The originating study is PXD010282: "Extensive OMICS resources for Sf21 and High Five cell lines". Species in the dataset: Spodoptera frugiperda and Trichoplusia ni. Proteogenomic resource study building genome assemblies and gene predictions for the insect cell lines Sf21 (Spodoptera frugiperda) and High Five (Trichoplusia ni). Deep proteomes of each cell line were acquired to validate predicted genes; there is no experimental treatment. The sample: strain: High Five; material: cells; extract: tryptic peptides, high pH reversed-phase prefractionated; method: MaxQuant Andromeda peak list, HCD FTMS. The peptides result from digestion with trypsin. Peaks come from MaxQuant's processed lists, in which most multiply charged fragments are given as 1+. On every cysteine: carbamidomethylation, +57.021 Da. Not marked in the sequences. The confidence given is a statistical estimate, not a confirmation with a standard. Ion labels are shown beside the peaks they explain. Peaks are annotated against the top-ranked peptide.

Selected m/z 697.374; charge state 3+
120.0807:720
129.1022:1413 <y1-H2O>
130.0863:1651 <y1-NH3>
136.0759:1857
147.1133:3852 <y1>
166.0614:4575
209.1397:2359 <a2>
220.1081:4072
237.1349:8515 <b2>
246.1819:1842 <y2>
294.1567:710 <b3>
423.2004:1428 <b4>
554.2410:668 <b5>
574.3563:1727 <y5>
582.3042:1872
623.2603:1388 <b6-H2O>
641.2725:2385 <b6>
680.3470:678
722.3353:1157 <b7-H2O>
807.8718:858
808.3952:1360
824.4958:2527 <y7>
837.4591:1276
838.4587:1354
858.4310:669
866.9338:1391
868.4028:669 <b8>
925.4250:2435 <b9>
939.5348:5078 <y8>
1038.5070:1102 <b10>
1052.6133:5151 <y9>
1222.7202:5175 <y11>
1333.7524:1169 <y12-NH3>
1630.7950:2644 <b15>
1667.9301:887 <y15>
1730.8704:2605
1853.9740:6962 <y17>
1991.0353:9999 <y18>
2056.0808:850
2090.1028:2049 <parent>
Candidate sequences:
- VHGEMSVQGLIDHLNTLVK	99%
Matched intensity: 76% | Bonds covered: 15 of 18 | From protein: threonine--tRNA ligase (LOC113502506, A0A7E5WGS5) | Neutral mass: 2089.100 Da | Residues whose order the peaks leave open: V7-Q8, H13-L14, T16-L17